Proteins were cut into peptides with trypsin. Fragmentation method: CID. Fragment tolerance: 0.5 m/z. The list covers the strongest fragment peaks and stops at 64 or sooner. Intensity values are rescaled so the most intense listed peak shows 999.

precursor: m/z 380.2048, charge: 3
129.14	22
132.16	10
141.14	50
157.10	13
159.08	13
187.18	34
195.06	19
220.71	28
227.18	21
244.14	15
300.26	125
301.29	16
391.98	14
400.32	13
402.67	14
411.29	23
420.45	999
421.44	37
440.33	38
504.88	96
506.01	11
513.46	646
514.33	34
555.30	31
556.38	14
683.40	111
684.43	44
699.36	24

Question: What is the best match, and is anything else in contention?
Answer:
1) IWGVGADVGHK [0.99]

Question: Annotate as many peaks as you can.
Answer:
mz,ion
129.14,y(1)-H2O
220.71,y(4)^2
300.26,b(2)
411.29,y(9)-H2O^2
420.45,y(9)^2
440.33,y(4)
513.46,y(10)^2
555.30,y(5)
556.38,y(5)+i
683.40,y(7)
684.43,y(7)+i
699.36,b(7)

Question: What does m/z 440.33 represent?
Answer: Ion: y(4). m/z: 440.33. Corresponds to the last 4 residues (VGHK), charge 1+.

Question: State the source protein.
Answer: Uncharacterized protein (Bd2680, Q6MJT8, Bdellovibrio bacteriovorus), residues 863 to 873.

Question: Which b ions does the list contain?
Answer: b2 and b7.